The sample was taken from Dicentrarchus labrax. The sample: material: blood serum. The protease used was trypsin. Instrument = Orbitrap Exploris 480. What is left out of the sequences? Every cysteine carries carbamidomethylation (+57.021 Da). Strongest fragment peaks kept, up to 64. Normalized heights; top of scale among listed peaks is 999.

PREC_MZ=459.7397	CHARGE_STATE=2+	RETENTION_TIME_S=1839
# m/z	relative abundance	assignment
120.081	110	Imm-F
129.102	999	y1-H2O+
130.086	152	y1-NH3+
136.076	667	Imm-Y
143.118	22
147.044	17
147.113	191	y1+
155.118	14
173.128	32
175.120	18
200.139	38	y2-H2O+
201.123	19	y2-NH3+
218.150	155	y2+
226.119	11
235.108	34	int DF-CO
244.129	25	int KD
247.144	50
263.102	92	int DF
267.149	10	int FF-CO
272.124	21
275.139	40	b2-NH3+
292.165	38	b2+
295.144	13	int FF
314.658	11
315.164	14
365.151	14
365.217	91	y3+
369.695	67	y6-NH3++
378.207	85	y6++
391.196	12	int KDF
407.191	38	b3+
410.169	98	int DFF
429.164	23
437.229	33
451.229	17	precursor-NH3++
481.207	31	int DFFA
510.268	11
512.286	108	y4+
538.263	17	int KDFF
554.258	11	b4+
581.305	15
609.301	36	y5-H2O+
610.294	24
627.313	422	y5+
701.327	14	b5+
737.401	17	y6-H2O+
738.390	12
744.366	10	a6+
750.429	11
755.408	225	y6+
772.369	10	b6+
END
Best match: YKDFFAK
Match probability: 99%
Other possibilities: none
Modified residues: none
Calculated mass: 917.4647 Da
Precursor mass error: +0.2 ppm
Bond coverage: 6 of 6
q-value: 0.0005
Organism: Dicentrarchus labrax
Observed mass: 917.465 Da
Order taken from the database: none